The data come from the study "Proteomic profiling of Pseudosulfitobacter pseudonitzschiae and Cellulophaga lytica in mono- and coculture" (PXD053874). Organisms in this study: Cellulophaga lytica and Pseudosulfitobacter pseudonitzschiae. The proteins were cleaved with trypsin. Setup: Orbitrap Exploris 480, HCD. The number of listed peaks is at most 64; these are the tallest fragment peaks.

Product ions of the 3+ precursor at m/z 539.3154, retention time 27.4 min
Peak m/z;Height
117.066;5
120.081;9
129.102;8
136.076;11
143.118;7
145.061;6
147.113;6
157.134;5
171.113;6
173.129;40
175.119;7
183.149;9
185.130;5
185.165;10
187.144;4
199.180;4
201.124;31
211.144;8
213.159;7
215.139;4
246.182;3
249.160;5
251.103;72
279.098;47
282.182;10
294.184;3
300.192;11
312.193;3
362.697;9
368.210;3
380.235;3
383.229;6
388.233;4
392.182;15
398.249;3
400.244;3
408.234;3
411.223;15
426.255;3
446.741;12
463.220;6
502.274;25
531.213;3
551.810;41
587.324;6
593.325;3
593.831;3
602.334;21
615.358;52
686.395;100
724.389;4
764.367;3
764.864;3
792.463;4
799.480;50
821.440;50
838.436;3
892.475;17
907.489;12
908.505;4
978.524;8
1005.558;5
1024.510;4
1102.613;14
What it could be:
  SLVITPIAPHNLNAR	0.99
PTMs: none; Formula: C72H122N22O20; Calculated monoisotopic mass: 1614.9206 Da; Error: +2.3 ppm; Share of listed intensity explained: 36%; Bond coverage: 10 of 14; Protein: NAD kinase (nadK, F0RD64); Protein's organism: Cellulophaga lytica
Assigned peaks:
mz,ion
173.13,a2
175.12,y1
201.12,b2
282.18,b3-H2O
294.18,internal ITP-H2O
300.19,b3
312.19,internal ITP
362.70,y6++
383.23,internal TPIA
411.22,y7++
446.74,y8++
551.81,y10++
587.32,y5
593.33,y11-H2O++
593.83,y11-H2O++ 13C
602.33,y11++
724.39,y6
821.44,y7
892.48,y8
1005.56,y9
1102.61,y10